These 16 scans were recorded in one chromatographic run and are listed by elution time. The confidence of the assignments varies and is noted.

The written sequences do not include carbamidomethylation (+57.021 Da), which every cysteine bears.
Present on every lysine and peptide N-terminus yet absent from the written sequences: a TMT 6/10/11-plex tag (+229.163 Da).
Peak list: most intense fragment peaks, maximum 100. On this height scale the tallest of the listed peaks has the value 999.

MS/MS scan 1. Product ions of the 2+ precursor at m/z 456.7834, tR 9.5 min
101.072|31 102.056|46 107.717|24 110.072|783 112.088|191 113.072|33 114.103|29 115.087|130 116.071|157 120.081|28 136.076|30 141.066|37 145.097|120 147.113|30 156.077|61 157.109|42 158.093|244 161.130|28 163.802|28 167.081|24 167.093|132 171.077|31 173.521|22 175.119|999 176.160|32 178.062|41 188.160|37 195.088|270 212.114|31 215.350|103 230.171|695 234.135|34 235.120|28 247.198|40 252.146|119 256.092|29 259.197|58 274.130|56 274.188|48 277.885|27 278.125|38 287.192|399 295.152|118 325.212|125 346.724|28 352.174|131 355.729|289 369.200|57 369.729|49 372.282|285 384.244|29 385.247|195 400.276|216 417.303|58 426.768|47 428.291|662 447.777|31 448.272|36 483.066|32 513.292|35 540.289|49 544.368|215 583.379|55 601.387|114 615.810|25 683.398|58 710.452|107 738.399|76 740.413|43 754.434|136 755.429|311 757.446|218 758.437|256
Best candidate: no confident match

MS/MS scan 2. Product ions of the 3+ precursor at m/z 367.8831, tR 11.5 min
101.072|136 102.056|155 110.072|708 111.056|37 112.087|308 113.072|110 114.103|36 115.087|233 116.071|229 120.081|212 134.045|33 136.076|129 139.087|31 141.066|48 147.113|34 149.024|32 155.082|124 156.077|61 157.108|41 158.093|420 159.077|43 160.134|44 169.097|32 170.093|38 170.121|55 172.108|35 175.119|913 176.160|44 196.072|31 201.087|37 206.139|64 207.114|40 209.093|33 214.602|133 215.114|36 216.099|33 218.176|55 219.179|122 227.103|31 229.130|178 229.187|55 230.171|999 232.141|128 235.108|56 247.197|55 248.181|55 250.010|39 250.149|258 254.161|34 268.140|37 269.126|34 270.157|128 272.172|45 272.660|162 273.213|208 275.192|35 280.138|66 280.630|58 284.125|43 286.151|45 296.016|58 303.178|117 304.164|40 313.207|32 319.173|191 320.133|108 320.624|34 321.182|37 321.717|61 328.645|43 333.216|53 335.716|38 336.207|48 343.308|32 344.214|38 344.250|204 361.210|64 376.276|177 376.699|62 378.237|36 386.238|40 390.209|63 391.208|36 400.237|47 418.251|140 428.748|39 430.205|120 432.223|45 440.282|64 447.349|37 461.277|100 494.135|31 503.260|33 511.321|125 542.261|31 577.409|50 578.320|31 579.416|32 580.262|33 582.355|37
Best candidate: no reliable match

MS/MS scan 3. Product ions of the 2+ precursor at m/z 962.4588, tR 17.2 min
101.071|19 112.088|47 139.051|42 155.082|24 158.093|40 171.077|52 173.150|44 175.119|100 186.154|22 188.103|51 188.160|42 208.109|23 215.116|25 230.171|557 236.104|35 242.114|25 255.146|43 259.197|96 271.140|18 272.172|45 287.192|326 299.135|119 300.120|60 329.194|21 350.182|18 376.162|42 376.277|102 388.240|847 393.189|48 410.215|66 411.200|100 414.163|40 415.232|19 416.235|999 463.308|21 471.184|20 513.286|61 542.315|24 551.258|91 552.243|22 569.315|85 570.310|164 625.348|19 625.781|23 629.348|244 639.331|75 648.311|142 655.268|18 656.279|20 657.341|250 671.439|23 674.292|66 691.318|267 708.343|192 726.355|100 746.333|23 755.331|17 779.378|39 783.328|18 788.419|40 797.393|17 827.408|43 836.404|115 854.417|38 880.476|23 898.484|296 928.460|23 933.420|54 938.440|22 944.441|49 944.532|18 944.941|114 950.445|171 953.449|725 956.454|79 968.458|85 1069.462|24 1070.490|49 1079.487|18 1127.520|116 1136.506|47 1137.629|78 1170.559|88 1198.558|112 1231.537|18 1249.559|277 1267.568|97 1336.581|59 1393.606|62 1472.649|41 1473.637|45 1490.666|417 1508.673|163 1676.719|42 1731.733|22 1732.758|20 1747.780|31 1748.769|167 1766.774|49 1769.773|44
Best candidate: GEPGSPGENGAPGQMGPR
Est. probability: 60%
Peak identities: 175.119 is y1, 272.172 is y2, 329.194 is y3, 287.192 is b1, 416.235 is b2, 513.286 is b3, 570.310 is b4, 657.341 is b5, 158.093 is y1-NH3, 255.146 is y2-NH3, 625.781 is y13-NH3(2+), 746.333 is y16-NH3(2+), 639.331 is b5-H2O, 259.197 is a1, 388.240 is a2, 542.315 is a4, 629.348 is a5, 953.449 is precursor-H2O(2+), 155.082 is int PG, 242.114 is int PGS, 299.135 is int GSPG, 101.071 is imm Q, 112.088 is imm R-NH3, 230.171 is cleaved tag

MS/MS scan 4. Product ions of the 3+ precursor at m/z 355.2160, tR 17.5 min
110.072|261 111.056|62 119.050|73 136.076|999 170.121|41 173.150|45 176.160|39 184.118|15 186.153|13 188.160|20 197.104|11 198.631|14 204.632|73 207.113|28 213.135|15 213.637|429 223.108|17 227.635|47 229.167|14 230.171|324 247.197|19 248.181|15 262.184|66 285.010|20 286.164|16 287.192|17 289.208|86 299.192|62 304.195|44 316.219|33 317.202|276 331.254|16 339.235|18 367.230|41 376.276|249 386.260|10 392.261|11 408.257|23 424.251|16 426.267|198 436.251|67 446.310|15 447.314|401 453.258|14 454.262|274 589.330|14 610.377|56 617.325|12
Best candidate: not identified

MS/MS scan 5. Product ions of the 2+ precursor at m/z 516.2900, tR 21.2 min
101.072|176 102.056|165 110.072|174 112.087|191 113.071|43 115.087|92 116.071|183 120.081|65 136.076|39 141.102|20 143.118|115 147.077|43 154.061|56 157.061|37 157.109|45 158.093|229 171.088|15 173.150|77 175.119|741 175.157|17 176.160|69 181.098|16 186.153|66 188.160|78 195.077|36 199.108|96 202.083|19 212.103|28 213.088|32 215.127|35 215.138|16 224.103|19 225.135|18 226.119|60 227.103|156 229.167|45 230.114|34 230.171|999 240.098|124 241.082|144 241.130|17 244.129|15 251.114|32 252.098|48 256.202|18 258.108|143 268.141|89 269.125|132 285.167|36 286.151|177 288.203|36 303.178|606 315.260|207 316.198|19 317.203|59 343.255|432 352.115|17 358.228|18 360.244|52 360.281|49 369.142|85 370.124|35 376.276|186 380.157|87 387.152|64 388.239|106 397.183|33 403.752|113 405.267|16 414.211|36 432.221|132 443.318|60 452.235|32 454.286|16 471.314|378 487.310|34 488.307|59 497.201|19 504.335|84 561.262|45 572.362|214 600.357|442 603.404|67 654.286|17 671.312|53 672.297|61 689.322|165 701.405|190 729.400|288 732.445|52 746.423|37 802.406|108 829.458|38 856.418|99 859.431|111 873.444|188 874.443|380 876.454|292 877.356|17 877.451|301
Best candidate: not identified

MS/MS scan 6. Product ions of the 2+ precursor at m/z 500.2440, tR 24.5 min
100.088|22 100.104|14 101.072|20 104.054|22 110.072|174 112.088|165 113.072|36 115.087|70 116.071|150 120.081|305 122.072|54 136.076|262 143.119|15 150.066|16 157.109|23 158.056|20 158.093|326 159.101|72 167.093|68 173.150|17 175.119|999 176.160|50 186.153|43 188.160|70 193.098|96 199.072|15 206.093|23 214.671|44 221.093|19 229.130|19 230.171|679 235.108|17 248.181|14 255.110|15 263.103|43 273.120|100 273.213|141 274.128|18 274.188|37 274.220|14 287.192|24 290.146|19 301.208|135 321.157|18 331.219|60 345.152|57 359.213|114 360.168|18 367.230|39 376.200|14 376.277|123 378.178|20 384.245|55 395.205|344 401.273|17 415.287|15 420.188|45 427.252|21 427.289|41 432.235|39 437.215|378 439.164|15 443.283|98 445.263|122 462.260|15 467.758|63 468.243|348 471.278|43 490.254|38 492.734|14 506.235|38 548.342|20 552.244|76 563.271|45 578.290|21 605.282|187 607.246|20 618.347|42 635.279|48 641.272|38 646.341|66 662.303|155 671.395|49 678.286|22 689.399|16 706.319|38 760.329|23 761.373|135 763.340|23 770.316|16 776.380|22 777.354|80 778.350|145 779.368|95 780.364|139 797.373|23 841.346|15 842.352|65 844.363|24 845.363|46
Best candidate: no reliable match

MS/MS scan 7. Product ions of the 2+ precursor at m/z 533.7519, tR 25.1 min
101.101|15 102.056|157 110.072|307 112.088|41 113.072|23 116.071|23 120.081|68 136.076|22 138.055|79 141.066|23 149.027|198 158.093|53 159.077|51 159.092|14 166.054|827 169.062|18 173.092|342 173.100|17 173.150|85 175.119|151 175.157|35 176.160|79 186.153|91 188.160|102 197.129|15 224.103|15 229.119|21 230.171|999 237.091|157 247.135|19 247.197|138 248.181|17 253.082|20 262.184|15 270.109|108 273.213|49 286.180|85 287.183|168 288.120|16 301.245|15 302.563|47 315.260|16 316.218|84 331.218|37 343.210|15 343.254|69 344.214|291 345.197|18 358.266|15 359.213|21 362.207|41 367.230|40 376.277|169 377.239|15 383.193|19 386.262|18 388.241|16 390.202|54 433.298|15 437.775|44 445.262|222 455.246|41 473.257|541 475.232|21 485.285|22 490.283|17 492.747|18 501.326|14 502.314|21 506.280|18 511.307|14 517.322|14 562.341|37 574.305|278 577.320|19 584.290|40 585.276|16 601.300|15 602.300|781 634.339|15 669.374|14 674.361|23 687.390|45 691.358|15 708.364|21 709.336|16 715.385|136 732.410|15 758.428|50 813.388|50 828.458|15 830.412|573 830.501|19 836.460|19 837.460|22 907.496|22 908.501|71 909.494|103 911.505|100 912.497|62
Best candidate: not identified

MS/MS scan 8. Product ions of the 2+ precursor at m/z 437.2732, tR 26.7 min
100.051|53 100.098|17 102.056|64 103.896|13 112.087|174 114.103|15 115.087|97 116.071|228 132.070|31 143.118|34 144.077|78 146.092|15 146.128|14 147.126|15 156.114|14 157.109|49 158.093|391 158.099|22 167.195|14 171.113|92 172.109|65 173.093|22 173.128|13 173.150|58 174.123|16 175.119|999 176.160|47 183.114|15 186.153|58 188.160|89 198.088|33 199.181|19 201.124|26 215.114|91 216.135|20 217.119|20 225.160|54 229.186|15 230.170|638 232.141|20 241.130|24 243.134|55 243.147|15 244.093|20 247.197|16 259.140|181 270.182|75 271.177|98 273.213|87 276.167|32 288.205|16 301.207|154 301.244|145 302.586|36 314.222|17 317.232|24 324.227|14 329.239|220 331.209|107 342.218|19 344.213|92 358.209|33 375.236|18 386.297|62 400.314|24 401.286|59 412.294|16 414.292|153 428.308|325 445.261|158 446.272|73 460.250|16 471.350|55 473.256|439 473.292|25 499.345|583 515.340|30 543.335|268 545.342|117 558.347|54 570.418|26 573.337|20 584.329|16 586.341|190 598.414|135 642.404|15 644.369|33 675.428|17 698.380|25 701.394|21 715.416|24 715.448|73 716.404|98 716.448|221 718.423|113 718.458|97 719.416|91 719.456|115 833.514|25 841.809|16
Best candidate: no peptide assigned

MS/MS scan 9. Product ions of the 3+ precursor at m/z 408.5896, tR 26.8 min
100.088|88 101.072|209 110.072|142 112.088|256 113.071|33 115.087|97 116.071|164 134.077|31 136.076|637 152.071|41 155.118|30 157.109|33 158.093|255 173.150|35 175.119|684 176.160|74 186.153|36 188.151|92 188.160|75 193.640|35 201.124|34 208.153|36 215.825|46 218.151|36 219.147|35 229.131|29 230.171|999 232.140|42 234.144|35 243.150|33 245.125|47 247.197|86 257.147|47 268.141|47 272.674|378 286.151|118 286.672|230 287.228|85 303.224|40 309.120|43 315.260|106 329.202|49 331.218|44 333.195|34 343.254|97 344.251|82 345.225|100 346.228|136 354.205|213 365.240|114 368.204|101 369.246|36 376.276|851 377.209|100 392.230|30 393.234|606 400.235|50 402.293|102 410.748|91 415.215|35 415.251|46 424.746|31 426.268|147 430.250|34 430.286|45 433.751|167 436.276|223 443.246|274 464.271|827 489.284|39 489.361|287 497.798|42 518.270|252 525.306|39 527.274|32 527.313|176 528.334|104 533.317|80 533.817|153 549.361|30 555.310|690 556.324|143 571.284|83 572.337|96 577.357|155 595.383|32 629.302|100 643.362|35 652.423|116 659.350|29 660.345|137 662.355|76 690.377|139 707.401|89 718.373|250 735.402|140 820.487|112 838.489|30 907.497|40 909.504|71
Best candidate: no confident match

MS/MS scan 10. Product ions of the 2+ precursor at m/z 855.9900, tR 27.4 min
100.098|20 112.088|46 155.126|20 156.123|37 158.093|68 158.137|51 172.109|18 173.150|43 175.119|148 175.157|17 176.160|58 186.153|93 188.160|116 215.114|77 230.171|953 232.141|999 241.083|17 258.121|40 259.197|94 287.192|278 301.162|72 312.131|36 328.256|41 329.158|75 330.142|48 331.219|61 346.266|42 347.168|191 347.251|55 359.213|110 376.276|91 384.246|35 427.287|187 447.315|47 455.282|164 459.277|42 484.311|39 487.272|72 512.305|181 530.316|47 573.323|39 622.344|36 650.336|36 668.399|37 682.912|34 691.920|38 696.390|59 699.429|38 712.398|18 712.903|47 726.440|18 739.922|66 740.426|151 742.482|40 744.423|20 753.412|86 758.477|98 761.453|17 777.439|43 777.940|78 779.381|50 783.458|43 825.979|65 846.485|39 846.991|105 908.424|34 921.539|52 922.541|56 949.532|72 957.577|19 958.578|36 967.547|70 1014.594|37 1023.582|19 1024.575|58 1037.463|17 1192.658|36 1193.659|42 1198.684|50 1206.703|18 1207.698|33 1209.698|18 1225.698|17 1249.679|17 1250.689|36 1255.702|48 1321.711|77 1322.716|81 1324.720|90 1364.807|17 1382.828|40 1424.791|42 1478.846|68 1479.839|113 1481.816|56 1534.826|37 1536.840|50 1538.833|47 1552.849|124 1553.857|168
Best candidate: unassigned

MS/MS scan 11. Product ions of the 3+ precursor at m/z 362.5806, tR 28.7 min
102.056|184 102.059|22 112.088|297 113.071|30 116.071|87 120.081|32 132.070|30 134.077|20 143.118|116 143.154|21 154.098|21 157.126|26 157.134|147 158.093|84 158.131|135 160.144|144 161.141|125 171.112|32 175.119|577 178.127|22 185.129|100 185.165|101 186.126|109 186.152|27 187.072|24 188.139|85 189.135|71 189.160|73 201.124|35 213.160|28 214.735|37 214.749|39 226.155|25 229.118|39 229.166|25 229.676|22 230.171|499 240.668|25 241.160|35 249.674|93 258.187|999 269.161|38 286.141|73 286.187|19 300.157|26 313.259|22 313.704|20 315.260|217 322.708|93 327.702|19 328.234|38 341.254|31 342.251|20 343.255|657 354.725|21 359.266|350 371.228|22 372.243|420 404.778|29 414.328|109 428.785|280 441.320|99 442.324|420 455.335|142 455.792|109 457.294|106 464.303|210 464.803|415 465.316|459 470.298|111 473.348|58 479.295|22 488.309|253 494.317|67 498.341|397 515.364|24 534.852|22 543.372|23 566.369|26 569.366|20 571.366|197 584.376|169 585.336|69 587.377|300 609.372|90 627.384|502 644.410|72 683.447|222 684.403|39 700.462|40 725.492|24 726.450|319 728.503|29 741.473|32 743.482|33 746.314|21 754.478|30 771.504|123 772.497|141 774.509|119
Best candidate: none found

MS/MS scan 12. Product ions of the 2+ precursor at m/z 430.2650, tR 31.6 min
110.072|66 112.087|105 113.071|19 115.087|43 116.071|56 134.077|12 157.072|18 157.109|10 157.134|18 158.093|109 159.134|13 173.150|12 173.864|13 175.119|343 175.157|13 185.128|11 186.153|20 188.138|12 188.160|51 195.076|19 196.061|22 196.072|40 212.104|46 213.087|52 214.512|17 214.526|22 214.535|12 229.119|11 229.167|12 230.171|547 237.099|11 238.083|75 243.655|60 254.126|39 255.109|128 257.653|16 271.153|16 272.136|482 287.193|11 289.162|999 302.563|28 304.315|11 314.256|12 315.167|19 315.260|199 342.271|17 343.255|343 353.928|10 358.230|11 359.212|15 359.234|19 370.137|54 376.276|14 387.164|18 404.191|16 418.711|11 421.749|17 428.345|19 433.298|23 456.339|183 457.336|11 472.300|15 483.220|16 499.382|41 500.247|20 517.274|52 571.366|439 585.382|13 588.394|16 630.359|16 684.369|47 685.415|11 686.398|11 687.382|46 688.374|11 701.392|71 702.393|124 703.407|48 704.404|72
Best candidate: unidentified

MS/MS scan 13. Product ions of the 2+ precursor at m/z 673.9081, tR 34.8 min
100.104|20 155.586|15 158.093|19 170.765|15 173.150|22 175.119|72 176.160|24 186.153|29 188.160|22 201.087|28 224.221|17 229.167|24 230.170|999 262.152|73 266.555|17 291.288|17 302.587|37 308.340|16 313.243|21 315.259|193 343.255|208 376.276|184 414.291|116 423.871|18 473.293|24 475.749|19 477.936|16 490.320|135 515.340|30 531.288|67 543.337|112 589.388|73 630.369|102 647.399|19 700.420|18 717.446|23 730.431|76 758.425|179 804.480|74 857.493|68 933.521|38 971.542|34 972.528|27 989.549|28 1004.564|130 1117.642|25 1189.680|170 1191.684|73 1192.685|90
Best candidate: not identified
Several fragments fit a peptide of similar m/z: IAEVGAGGSK, 2+, precursor 673.91. Ions: 376.276 is y1, 414.291 is b2, 543.337 is b3, 804.480 is y7, 933.521 is y8, 971.542 is b9, 1004.564 is y9

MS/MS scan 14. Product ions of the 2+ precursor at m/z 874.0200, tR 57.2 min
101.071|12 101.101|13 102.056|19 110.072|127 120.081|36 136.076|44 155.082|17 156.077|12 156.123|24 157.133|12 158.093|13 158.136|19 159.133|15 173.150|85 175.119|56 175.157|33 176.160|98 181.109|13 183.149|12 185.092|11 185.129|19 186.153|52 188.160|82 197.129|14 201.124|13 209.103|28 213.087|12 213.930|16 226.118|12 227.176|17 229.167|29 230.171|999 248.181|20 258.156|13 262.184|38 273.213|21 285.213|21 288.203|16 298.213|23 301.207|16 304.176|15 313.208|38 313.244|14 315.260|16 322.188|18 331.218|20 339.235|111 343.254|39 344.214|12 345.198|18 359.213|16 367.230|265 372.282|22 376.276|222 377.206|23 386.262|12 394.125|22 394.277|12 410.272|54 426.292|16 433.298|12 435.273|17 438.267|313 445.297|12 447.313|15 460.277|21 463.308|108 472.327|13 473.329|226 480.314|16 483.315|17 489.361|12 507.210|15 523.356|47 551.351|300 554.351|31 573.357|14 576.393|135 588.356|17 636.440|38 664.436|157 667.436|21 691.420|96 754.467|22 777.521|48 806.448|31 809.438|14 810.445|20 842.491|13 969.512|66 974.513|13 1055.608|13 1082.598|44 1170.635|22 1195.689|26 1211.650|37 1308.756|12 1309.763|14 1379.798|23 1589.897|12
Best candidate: no reliable match
Several fragments fit a peptide of similar m/z: HALIIYDDLSK, 2+, precursor 873.52. Ions: 376.276 is y1, 438.267 is b2, 463.308 is y2, 551.351 is b3, 576.393 is y3, 664.436 is b4, 691.420 is y4, 777.521 is b5, 806.448 is y5, 969.512 is y6, 1055.608 is b7, 1082.598 is y7, 1170.635 is b8, 1308.756 is y9, 1379.798 is y10

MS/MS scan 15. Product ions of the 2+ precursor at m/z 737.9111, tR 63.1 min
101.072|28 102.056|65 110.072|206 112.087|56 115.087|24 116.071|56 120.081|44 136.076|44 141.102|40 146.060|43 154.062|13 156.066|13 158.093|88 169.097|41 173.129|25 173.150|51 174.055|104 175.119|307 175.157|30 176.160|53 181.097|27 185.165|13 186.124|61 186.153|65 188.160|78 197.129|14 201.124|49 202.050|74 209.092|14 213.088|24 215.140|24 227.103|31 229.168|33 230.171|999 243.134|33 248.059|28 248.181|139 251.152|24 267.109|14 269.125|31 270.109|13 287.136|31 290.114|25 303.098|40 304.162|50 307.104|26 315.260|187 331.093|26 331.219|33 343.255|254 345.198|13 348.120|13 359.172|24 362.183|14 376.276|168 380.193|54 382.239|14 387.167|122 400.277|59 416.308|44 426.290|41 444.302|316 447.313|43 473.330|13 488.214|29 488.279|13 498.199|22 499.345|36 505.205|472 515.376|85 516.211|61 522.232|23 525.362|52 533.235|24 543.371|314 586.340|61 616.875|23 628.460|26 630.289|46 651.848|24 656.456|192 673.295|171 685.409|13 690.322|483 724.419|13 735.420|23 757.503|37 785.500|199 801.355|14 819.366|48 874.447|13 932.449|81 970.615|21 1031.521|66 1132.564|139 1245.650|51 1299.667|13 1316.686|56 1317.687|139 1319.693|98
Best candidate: no peptide assigned

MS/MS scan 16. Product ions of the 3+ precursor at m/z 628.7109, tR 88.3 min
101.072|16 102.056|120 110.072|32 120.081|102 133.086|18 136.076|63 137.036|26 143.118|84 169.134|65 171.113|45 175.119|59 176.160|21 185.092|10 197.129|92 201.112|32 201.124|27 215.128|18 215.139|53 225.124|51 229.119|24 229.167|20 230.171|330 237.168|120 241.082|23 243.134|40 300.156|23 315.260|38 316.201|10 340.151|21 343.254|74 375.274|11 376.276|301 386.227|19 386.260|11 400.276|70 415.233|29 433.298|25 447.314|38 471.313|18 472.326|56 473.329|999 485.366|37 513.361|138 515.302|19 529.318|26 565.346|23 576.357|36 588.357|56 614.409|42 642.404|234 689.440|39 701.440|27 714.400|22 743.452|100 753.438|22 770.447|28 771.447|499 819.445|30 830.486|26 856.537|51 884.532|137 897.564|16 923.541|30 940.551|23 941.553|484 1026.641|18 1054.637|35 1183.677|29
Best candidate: unknown

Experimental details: The biological source of the sample is Mus musculus. Recorded for this sample: material: skeletal muscle. The digestion used trypsin. Which instrument? Q Exactive HF.